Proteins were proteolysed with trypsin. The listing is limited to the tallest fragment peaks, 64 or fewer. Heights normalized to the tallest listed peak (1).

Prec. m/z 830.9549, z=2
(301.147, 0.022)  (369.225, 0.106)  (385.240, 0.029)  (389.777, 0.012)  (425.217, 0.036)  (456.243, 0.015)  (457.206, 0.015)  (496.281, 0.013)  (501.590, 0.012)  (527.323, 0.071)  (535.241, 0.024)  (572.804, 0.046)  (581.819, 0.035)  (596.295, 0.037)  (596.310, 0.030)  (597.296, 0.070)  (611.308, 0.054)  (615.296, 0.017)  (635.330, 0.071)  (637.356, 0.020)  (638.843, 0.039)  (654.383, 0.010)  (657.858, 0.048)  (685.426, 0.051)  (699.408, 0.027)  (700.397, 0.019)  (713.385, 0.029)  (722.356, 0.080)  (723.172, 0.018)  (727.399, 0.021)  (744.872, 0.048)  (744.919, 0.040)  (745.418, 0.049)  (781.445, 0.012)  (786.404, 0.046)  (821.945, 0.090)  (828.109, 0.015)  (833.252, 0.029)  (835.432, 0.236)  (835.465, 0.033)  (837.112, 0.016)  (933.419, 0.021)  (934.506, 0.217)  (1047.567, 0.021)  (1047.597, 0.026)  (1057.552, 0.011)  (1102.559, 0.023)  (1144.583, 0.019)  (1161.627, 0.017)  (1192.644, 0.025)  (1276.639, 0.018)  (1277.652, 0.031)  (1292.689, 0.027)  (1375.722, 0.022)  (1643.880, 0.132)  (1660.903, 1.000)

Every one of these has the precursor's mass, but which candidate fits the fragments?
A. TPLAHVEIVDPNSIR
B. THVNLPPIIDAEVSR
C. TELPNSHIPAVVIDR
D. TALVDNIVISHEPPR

Option D, TALVDNIVISHEPPR.

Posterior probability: 99%
Annotation:
- 369.225: y(3)
- 635.330: y(5)
- 722.356: y(6)
- 835.432: y(7)
- 934.506: y(8)
- 1047.597: y(9)
- 1161.627: y(10)
- 1276.639: y(11)
- 638.843: y(11)++
- 1375.722: y(12)
- 744.919: y(13)++
- 385.240: b(4)
- 727.399: b(7)
- 1292.689: b(12)
- 572.804: y(10)-NH3++
- 596.310: b(6)-H2O
- 597.296: b(6)-NH3
- 821.945: precursor-H2O++
- 1660.903: precursor
- 745.418: y(13)++ iso1